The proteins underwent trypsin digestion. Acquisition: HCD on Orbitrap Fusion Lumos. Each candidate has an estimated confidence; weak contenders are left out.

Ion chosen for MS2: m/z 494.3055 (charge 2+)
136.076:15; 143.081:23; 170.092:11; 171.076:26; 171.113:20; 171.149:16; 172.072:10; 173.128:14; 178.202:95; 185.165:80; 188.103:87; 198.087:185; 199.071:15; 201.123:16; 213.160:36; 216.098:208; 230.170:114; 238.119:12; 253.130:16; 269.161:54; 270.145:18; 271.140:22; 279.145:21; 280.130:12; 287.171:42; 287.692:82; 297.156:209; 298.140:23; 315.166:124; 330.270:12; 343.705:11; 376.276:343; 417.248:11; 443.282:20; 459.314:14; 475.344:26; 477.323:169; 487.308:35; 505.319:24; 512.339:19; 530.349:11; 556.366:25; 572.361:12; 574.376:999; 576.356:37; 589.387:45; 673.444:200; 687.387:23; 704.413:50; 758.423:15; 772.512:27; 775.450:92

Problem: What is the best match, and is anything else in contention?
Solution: NTVVPTK[TMT6plex] (99%)

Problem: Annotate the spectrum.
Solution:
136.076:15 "?"; 143.081:23 "?"; 170.092:11 "?"; 171.076:26 "?"; 171.113:20 "?"; 171.149:16 "?"; 172.072:10 "?"; 173.128:14 "internal-TV-CO"; 178.202:95 "?"; 185.165:80 "?"; 188.103:87 "a2"; 198.087:185 "b2-H2O"; 199.071:15 "b2-NH3"; 201.123:16 "internal-TV"; 213.160:36 "?"; 216.098:208 "b2"; 230.170:114 "intact tag"; 238.119:12 "?"; 253.130:16 "?"; 269.161:54 "?"; 270.145:18 "?"; 271.140:22 "?"; 279.145:21 "?"; 280.130:12 "?"; 287.171:42 "a3"; 287.692:82 "?"; 297.156:209 "b3-H2O"; 298.140:23 "b3-NH3"; 315.166:124 "b3"; 330.270:12 "?"; 343.705:11 "?"; 376.276:343 "y1"; 417.248:11 "?"; 443.282:20 "?"; 459.314:14 "y2-H2O"; 475.344:26 "?"; 477.323:169 "y2"; 487.308:35 "?"; 505.319:24 "?"; 512.339:19 "?"; 530.349:11 "?"; 556.366:25 "y3-H2O"; 572.361:12 "?"; 574.376:999 "y3"; 576.356:37 "?"; 589.387:45 "?"; 673.444:200 "y4"; 687.387:23 "?"; 704.413:50 "?"; 758.423:15 "?"; 772.512:27 "y5"; 775.450:92 "?"

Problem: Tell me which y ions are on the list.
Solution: y1, y2, y3, y4 and y5.

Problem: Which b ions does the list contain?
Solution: b2 and b3.